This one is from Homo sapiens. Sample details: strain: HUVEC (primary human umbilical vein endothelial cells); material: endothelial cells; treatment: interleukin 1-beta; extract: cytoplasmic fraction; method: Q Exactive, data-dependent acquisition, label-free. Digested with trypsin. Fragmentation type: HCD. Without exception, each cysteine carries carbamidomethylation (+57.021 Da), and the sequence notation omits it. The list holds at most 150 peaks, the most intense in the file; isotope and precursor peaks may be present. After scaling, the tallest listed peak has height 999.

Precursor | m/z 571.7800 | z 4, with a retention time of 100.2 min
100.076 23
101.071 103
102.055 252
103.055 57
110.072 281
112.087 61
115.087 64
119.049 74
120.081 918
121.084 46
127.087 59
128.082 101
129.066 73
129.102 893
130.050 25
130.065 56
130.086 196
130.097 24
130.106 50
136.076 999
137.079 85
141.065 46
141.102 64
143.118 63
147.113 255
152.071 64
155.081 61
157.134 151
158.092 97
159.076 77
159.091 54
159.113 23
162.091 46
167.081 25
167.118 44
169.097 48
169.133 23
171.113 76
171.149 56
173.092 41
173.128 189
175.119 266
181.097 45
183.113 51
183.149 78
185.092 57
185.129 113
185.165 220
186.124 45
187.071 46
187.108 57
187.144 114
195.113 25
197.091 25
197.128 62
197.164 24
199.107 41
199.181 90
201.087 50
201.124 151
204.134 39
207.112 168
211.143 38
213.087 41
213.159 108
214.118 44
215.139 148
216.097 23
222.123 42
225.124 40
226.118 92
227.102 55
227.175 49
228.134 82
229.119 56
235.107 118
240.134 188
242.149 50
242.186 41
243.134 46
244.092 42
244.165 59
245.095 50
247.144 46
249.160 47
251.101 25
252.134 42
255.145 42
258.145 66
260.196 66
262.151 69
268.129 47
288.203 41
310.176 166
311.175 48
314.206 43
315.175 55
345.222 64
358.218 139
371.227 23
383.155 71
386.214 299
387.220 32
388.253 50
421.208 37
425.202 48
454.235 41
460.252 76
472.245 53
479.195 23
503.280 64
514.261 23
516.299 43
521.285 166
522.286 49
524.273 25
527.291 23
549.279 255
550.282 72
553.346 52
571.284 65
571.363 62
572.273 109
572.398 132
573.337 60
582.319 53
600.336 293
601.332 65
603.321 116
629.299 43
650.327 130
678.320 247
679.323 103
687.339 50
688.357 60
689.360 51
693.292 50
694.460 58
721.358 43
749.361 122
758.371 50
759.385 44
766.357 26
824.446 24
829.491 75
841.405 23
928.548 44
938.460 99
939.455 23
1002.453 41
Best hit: RASAYEALEKYPM[+15.9949]AYVDYK - 0.99
Matched intensity: 37%
From protein: Mitochondrial import receptor subunit TOM34 (TOMM34, Q15785)
Peak annotations:
102.055,immonium E
112.087,immonium R-NH3
129.102,y1-H2O
130.086,y1-NH3
136.076,immonium Y
137.079,immonium Y isotope
147.113,y1
158.092,b3++
310.176,y2
315.175,b3
358.218,a4
371.227,int LEK
386.214,b4
387.220,b4 isotope
421.208,int EKY
425.202,y3
479.195,int YPM[+15.9949]A
521.285,a5
522.286,a5 isotope
524.273,y4
549.279,b5
550.282,b5 isotope
650.327,a6
678.320,b6
679.323,b6 isotope
687.339,y5
693.292,int PM[+15.9949]AYVD
721.358,a7
749.361,b7
758.371,y6
841.405,y7-CH4SO
938.460,y8-CH4SO
939.455,y8-CH4SO isotope
1002.453,y8